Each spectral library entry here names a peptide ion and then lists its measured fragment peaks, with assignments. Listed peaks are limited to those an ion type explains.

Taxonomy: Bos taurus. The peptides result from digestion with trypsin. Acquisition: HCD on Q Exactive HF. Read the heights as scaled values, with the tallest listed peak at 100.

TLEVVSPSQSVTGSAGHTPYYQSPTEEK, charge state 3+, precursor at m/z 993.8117
344.182 Th / 100 = b3
187.144 Th / 95 = a2
215.139 Th / 78 = b2
443.250 Th / 59 = b4
1241.576 Th / 26 = y10
1219.561 Th / 21 = y23++
603.297 Th / 19 = y5
690.328 Th / 18 = y6
1176.057 Th / 18 = y22++
229.118 Th / 16 = int(EV)
201.124 Th / 15 = int(VT)
542.323 Th / 14 = b5
415.254 Th / 12 = a4
425.239 Th / 11 = b4-H2O
1269.076 Th / 11 = y24++
342.201 Th / 10 = int(LEV)
1342.600 Th / 10 = y11
524.309 Th / 9 = b5-H2O
1852.822 Th / 9 = y17
183.112 Th / 8 = int(VT-H2O)
243.134 Th / 8 = int(LE)
1537.688 Th / 7 = y13 13C
328.185 Th / 6 = int(EVV)
514.324 Th / 6 = a5
629.352 Th / 6 = b6
1536.692 Th / 6 = y13
1211.028 Th / 6 = y23-NH3++
818.374 Th / 6 = y7
1210.562 Th / 6 = y23-H2O++
1318.621 Th / 6 = y25++
313.151 Th / 6 = int(PSQ)
981.452 Th / 5 = y8
1343.623 Th / 5 = b26-H2O++
276.154 Th / 5 = y2
1167.520 Th / 5 = y22-NH3++
310.176 Th / 4 = int(EVV-H2O)
1607.709 Th / 4 = y14
1383.152 Th / 4 = y26++
316.184 Th / 4 = a3
662.804 Th / 4 = y11-H2O++
Match probability: 99%